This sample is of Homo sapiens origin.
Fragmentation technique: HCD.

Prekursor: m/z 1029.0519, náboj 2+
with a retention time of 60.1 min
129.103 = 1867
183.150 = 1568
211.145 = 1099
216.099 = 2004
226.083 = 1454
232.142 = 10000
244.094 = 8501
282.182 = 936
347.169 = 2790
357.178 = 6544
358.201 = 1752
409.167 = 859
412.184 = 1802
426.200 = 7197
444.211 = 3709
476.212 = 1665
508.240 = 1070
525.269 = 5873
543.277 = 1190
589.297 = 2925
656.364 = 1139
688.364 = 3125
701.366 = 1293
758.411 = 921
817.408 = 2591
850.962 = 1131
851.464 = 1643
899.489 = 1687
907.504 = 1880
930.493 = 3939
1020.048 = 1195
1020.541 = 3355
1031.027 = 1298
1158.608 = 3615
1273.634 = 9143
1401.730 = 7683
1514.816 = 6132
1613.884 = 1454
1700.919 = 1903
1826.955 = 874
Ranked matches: {"NELSVLKDEVLEVLEDGR": "99%"}
Modifications: none | Elemental formula: C88H149N23O33 | Calculated mass: 2056.0688 Da | Error: +9.9 ppm | Matched intensity: 88% | Backbone bonds with an ion: 14 of 17 | Protein match: Epidermal growth factor receptor kinase substrate 8-like protein 2 (EPS8L2, Q9H6S3) | Location: 509-526 | Observed mass: 2056.089 Da
Peak identities:
* 216.10 = a2+
* 226.08 = b2-H2O+
* 232.14 = y2+
* 244.09 = b2+
* 347.17 = y3+
* 357.18 = b3+
* 426.20 = b4-H2O+
* 444.21 = b4+
* 476.21 = y4+
* 525.27 = b5-H2O+
* 543.28 = b5+
* 589.30 = y5+
* 656.36 = b6+
* 688.36 = y6+
* 701.37 = y12++
* 817.41 = y7+
* 850.96 = y15++
* 851.46 = y15++ iso1
* 899.49 = b8+
* 907.50 = y16++
* 930.49 = y8+
* 1020.05 = precursor-H2O++
* 1020.54 = precursor-NH3++
* 1158.61 = y10+
* 1273.63 = y11+
* 1401.73 = y12+
* 1514.82 = y13+
* 1613.88 = y14+
* 1700.92 = y15+